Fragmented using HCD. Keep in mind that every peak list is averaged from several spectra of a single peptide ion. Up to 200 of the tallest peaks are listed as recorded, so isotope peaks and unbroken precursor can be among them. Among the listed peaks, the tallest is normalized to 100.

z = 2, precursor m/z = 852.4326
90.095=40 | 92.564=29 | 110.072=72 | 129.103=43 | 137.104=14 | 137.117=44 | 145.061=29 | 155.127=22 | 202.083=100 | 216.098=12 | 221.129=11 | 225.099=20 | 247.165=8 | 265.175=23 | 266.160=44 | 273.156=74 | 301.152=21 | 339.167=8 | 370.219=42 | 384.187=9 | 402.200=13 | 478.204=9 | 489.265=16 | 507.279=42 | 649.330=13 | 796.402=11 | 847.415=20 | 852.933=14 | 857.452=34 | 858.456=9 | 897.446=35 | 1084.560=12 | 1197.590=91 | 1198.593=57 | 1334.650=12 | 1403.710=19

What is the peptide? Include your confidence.
SGGVTFAAR(+10.01)PQDHSQK(+8.01)
Match confidence: firm
Other possibilities: none

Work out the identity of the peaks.
b3 202.083
b12 1197.590
a4 273.156
imm H 110.072
b12 isotope 1198.593
y2-NH3 266.160
y1-H2O 137.117
y4 507.279
y3 370.219
b9 857.452
b2 145.061
y2-H2O 265.175
y1 155.127
b4 301.152
y7 847.415
int. HS 225.099
y12 1403.710
y4-H2O 489.265
b5 402.200
int. SQ 216.098
y9 1084.560
b13 1334.650
b9 isotope 858.456
b5-H2O 384.187
int. PQDH 478.204

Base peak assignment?
That peak, m/z 202.083, is b3: the first 3 residues (SGG), charge 1+.